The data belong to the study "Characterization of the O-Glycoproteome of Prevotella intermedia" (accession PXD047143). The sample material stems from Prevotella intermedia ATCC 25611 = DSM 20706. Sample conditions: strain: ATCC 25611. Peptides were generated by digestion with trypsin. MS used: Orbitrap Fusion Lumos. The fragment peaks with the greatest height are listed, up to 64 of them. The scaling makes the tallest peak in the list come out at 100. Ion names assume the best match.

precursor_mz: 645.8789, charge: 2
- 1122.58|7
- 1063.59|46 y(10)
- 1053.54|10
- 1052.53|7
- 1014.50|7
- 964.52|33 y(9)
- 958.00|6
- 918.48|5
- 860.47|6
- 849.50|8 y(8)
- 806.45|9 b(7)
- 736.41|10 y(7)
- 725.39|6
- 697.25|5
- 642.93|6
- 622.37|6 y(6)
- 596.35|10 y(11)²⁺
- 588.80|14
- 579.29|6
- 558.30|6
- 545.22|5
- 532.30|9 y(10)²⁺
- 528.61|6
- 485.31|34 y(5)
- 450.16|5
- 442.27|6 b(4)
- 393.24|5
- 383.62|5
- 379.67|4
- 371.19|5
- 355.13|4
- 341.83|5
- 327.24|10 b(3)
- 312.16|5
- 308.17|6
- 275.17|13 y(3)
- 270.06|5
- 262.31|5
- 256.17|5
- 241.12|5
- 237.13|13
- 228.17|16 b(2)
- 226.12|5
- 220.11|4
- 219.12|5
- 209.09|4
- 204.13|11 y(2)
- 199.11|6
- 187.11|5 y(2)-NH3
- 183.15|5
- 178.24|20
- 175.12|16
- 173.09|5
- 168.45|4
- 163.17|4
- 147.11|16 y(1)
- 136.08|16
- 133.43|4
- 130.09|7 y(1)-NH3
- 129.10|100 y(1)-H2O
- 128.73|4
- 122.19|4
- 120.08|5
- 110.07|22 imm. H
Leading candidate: VKVDLNHPLAGK
Probability: 99%
Also possible: none
Calculated mass: 1289.7456 Da
Precursor mass error: -1.8 ppm
Intensity explained: 56%
Order not shown by the fragments: P8-L9